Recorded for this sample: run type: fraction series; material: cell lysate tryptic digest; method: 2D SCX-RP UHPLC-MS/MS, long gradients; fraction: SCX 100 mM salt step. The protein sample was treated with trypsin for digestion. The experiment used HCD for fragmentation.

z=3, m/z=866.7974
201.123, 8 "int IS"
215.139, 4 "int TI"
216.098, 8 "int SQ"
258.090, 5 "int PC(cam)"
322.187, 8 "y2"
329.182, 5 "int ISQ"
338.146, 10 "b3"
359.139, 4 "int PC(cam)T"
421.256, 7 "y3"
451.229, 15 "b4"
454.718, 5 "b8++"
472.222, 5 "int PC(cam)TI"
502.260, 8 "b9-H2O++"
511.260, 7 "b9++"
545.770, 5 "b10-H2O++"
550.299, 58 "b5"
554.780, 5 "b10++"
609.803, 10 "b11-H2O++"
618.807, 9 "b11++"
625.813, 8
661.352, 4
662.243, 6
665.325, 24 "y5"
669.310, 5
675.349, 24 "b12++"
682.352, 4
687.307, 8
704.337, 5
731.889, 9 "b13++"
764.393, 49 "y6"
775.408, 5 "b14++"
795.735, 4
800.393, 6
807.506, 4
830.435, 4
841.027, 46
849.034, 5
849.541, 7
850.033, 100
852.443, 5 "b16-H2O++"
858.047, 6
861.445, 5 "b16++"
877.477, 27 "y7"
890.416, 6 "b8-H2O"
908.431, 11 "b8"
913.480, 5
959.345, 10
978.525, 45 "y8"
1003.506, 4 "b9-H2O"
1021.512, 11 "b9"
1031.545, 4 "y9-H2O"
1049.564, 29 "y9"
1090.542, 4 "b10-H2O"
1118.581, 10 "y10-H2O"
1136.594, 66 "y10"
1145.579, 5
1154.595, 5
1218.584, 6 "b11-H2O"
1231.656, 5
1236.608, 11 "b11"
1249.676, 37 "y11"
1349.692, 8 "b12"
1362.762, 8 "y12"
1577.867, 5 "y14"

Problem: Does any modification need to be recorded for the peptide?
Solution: Yes, it carries deamidation on Q2 and carbamidomethylation on C7.

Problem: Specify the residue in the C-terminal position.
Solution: Arginine, i.e. R.

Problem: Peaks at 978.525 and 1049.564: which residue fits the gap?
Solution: Delta = 71.039; match: alanine (A) (residue mass 71.037).

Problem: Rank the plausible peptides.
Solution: AQ(deam)HIVPC(cam)TISQLLSATLVDEVFR
Match confidence: 0.99

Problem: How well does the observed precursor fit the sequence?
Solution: A theoretical m/z of 866.7914 puts the error at +6.9 ppm.

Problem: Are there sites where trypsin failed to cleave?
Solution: Zero missed sites.

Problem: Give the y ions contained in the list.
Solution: y2, y3, y5, y6, y7, y8, y9, y10, y11, y12 and y14.